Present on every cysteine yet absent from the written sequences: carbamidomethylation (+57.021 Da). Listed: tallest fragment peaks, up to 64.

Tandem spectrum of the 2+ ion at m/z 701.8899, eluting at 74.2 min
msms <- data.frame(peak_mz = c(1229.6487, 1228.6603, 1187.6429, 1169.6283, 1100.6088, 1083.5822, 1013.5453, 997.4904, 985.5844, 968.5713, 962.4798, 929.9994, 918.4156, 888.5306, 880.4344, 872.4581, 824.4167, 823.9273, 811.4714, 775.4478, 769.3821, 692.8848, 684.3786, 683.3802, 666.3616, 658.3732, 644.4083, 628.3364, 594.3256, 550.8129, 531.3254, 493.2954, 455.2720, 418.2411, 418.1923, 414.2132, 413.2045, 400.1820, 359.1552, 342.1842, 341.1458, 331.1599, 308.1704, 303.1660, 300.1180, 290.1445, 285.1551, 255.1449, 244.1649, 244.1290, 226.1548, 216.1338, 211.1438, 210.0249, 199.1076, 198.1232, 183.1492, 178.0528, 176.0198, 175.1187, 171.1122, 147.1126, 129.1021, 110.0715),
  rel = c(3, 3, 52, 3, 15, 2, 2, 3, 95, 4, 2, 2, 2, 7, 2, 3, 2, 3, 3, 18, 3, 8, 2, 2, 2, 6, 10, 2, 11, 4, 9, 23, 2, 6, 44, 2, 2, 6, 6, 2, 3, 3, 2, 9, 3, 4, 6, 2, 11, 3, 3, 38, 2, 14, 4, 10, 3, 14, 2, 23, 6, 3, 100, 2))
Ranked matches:
  SKSDPIMLLKDR	secure
Mods: none
Intensity explained: 68%
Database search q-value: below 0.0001
Observed mass: 1401.765 Da
Peak annotations: 175.1187 -> y1; 183.1492 -> int(PI-CO); 198.1232 -> b2-H2O; 199.1076 -> b2-NH3; 211.1438 -> int(PI); 216.1338 -> b2; 244.1290 -> int(KD); 285.1551 -> b3-H2O; 290.1445 -> y2; 300.1180 -> int(SDP); 303.1660 -> b3; 331.1599 -> int(KSD); 342.1842 -> int(PIM); 400.1820 -> b4-H2O; 413.2045 -> int(SDPI); 418.1923 -> b4; 418.2411 -> y3; 493.2954 -> y8^2; 531.3254 -> y4; 550.8129 -> y9^2; 594.3256 -> y10^2; 644.4083 -> y5; 658.3732 -> y11^2; 692.8848 -> p-H2O^2; 775.4478 -> y6; 872.4581 -> b8; 888.5306 -> y7; 985.5844 -> y8; 1083.5822 -> y9-NH3; 1100.6088 -> y9; 1169.6283 -> y10-H2O; 1187.6429 -> y10; 1228.6603 -> b11

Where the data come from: Organisms in this study: Homo sapiens and Mus musculus. Proteolysis was carried out with trypsin. For these measurements the instrument was Q Exactive.